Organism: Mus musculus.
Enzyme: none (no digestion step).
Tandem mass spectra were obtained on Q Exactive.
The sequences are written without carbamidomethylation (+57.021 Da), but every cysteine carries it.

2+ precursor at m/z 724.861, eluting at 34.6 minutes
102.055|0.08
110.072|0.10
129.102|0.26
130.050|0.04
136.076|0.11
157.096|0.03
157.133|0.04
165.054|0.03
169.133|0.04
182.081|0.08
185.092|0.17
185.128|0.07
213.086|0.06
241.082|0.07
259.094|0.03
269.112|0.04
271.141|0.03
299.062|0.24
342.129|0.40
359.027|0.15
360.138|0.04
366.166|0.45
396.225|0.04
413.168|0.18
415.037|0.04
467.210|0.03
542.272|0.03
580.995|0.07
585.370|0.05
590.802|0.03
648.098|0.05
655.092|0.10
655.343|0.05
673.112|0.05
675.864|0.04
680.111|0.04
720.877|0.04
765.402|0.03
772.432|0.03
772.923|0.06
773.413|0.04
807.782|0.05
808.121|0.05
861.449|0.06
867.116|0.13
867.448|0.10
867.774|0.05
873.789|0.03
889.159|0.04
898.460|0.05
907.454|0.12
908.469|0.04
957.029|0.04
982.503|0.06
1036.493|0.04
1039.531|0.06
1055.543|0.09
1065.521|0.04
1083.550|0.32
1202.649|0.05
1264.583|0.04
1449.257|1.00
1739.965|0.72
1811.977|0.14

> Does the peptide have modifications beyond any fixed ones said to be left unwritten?
No, there is none to report.

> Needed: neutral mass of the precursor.
Take the m/z, subtract 1.00728, multiply what remains by 2, and you get 1447.707 Da.

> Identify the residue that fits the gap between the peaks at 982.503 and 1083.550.
The two peaks differ by 101.047; this matches threonine (T), residue mass 101.048.

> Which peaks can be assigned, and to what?
136.076: imm Y
157.133: a2
182.081: y1
185.128: b2
269.112: y2
366.166: y3
467.210: y4
542.272: b10++
590.802: b11++
907.454: y8
982.503: b9
1083.550: b10
1264.583: y11

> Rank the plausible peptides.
{"IANDQGNRITPSY": "near certain, 99%"}